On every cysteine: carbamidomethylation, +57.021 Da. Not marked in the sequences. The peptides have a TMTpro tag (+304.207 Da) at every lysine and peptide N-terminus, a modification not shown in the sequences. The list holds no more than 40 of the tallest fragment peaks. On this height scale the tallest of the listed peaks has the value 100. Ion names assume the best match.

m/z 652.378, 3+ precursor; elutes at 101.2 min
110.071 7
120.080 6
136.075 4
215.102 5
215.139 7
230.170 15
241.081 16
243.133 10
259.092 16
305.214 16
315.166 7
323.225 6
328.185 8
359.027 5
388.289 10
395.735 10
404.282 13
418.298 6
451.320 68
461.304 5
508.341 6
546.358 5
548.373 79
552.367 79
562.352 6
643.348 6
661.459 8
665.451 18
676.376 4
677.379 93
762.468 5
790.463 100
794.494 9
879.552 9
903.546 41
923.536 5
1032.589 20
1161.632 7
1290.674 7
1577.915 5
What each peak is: 451.32 y1 +K, 552.37 y2 +T, 665.45 y3 +I, 794.49 y4 +E, 923.54 y5 +E, 404.28 b1 +V, 461.30 b2 +G, 562.35 b3 +T, 677.38 b4 +D, 790.46 b5 +L, 903.55 b6 +L, 1032.59 b7 +E, 1161.63 b8 +E, 1290.67 b9 +E, 762.47 a5, 215.14 IT internal, 241.08 EE-H2O internal, 243.13 LE internal, 259.09 EE internal, 305.21 intact tag
Assignment: VGTDLLEEEITK
How sure: high
Modifications: only the fixed ones | Molecular formula: C74[13C]14H149N15[15N]4O29 | Theoretical neutral mass: 1954.1120 Da | Explained intensity: 72% | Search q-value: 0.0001 | Precursor neutral mass: 1954.112 Da | Residues the ladder does not order: none

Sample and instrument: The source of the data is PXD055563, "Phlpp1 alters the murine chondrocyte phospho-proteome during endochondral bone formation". Sampled organism(s): Mus musculus. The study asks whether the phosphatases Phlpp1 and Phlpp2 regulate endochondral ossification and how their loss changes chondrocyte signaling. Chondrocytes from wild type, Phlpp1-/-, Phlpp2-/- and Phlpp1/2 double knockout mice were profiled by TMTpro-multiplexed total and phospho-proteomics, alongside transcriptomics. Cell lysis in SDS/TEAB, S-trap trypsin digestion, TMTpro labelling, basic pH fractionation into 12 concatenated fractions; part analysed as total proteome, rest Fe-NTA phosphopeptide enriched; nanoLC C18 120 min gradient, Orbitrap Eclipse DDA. Experimental condition: material: chondrocytes; extract: total protein (unenriched); fraction: 08. The protease used was trypsin.